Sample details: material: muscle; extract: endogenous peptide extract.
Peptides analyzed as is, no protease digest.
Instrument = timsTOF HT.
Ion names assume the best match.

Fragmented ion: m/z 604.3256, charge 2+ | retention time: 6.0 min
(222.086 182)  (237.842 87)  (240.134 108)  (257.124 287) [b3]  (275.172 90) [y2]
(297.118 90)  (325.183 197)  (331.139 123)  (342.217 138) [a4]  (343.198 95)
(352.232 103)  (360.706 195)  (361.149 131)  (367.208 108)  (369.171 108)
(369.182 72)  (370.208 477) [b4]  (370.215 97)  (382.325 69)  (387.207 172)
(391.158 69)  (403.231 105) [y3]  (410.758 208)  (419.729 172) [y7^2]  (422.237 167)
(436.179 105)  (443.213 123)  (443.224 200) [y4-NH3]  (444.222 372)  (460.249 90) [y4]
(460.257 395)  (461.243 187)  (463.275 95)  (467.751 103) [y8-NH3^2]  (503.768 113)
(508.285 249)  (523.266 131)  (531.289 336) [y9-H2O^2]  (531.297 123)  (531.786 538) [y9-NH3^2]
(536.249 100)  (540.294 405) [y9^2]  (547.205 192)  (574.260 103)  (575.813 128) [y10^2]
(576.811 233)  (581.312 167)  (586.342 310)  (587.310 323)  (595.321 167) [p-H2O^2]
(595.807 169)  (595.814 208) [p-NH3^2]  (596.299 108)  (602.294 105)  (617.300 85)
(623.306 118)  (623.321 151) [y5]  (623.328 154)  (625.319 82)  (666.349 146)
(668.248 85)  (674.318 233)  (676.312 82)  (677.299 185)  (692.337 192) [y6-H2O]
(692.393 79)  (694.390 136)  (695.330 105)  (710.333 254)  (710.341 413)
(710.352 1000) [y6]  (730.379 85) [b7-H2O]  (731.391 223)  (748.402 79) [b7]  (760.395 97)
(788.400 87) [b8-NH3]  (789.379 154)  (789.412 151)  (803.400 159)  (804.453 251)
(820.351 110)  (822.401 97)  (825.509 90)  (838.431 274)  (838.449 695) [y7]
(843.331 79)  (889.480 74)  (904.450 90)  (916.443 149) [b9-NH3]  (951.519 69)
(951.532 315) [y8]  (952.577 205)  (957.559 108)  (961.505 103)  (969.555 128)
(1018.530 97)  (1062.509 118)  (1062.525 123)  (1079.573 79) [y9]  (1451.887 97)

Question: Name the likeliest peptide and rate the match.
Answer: GAQLKSYGQQK - high

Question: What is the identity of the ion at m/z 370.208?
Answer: That's b4 at m/z 370.208, in other words the first 4 residues (GAQL), charge 1+.

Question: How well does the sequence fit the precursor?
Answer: Error in ppm: +0.8 (calculated m/z 604.3251).

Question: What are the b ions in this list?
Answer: b3, b4 and b7.

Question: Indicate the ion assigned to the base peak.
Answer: The ion at m/z 710.352 is y6, corresponding to the last 6 residues (SYGQQK), charge 1+.